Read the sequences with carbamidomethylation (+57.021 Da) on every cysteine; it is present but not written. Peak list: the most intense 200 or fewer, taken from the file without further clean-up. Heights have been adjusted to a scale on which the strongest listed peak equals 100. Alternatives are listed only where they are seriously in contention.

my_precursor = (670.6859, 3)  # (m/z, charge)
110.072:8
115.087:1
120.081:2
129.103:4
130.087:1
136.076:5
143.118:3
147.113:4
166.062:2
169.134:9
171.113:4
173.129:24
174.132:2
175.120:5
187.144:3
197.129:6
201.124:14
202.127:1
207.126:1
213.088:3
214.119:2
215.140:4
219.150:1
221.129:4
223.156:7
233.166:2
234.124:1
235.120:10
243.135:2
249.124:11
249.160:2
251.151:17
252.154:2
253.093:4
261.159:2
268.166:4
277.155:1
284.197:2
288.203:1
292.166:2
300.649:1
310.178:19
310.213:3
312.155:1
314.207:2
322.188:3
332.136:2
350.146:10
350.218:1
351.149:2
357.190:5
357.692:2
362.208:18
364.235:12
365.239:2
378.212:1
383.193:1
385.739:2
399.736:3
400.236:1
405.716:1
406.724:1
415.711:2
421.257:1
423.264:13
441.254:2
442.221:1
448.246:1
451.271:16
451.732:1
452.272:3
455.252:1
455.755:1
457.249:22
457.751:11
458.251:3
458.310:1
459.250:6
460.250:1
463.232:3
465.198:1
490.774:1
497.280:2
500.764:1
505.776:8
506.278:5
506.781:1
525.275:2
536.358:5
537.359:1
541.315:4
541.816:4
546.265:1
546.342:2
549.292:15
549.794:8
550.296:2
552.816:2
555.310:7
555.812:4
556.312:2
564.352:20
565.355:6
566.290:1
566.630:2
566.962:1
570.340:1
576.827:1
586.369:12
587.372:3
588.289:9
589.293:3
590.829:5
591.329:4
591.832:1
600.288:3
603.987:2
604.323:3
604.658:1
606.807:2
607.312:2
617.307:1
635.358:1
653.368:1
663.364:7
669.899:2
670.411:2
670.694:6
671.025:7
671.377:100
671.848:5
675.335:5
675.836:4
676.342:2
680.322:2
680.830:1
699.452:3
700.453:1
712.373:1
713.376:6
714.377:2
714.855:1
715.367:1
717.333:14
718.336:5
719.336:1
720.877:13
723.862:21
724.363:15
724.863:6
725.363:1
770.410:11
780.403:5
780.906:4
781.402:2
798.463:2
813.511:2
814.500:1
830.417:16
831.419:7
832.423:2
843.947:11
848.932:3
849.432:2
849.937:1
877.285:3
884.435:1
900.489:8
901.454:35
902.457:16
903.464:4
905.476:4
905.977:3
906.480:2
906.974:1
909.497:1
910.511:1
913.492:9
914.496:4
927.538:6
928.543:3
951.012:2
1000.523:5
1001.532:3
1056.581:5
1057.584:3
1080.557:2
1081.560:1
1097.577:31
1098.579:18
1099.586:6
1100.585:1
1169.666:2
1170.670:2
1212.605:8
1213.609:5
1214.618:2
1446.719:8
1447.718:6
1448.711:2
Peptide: TVLHIPHDPVALEEHFR - firm
Monoisotopic mass: 2009.0483 Da | Precursor error: -6.2 ppm | Share of listed intensity explained: 64% | Bond coverage: 15 of 16 | Protein's organism: Homo sapiens
Matched peaks: y_1 175.12, y_2 322.19, y_3 459.25, y_4 588.29, y_5 717.33, y_6 830.42, y_6(2+) 415.71, y_7 901.45, y_8 1000.52, y_8(2+) 500.76, y_9 1097.58, y_9(2+) 549.29, y_10 1212.61, y_10(2+) 606.81, y_11(2+) 675.34, y_12 1446.72, y_12(2+) 723.86, y_13(2+) 780.40, y_14(2+) 848.93, y_14(3+) 566.29, y_15(2+) 905.48, y_15(3+) 603.99, b_2 201.12, b_3 314.21, b_4 451.27, b_5 564.35, b_7 798.46, b_7(2+) 399.74, b_8 913.49, b_8(2+) 457.25, b_9(2+) 505.78, b_10(2+) 555.31, b_11(2+) 590.83, y_3-17 442.22, y_7-17 884.44, y_9-17 1080.56, y_12-18(2+) 714.86, b_5-18 546.34, b_8-18(2+) 448.25, a_2 173.13, a_5 536.36, parent(3+) 670.69, int. VA-28 143.12, int. PV-28 169.13, int. VA 171.11, int. PV 197.13, int. PH-28 207.13, int. DP 213.09, int. LE-28 215.14, int. LH-28 223.16, int. PH 235.12, int. LE 243.14, int. LH 251.15, int. HD 253.09, int. PVA 268.17, int. VAL 284.20, int. DPV 312.16, int. PHD 350.15, int. VLH 350.22, int. LHI 364.24, int. DPVA 383.19, int. IPHD 463.23, int. PHDPV 546.27, int. PHDPVA 617.31, immonium H 110.07, immonium F 120.08, a_2 M+1 174.13, b_2 M+1 202.13, int. LH M+1 252.15, int. PHD M+1 351.15, int. LHI M+1 365.24, b_7(2+) M+1 400.24, b_4 M+1 452.27, b_8(2+) M+1 457.75, b_8(2+) M+2 458.25, y_3 M+1 460.25, b_9(2+) M+1 506.28, b_9(2+) M+2 506.78, a_5 M+1 537.36, y_9(2+) M+1 549.79, y_9(2+) M+2 550.30, b_10(2+) M+1 555.81, b_10(2+) M+2 556.31, b_5 M+1 565.36, y_4 M+1 589.29, b_11(2+) M+1 591.33, b_11(2+) M+2 591.83, y_15(3+) M+1 604.32, y_15(3+) M+2 604.66, y_10(2+) M+1 607.31, parent(3+) M+1 671.03, y_11(2+) M+1 675.84, y_11(2+) M+2 676.34, y_5 M+1 718.34, y_5 M+2 719.34, y_12(2+) M+1 724.36, y_12(2+) M+2 724.86, y_12(2+) M+3 725.36, y_13(2+) M+1 780.91, y_13(2+) M+2 781.40, y_6 M+1 831.42, y_6 M+2 832.42, y_14(2+) M+1 849.43, y_14(2+) M+2 849.94, y_7 M+1 902.46, y_7 M+2 903.46, y_15(2+) M+1 905.98, y_15(2+) M+2 906.48, y_15(2+) M+3 906.97, b_8 M+1 914.50, y_8 M+1 1001.53, y_9-17 M+1 1081.56, y_9 M+1 1098.58, y_9 M+2 1099.59, y_9 M+3 1100.59, y_10 M+1 1213.61, y_10 M+2 1214.62, y_12 M+1 1447.72, y_12 M+2 1448.71

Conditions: The sample originates from Homo sapiens. Ion dissociation was performed by HCD.